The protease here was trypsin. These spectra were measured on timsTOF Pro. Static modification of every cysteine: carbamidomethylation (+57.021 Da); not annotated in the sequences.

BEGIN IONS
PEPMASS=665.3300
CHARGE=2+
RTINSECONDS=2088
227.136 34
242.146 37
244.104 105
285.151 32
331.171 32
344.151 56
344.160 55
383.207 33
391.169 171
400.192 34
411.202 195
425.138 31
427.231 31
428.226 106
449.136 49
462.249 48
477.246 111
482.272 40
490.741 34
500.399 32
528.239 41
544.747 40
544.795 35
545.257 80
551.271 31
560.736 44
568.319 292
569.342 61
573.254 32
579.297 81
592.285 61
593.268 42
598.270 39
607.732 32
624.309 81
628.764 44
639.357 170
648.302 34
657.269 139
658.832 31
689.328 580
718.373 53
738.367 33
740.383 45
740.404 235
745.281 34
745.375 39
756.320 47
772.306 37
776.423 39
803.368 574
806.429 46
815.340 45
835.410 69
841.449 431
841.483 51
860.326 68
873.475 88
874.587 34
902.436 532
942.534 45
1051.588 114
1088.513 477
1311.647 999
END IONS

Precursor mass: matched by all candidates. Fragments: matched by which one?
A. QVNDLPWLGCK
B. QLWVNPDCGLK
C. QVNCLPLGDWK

B.

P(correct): 99%
Peak identities: 242.146 -> b2+, 411.202 -> b3-NH3+, 428.226 -> b3+, 477.246 -> y4+, 624.309 -> b5-NH3+, 689.328 -> y6+, 803.368 -> y7+, 835.410 -> b7-H2O+, 902.436 -> y8+, 1088.513 -> y9+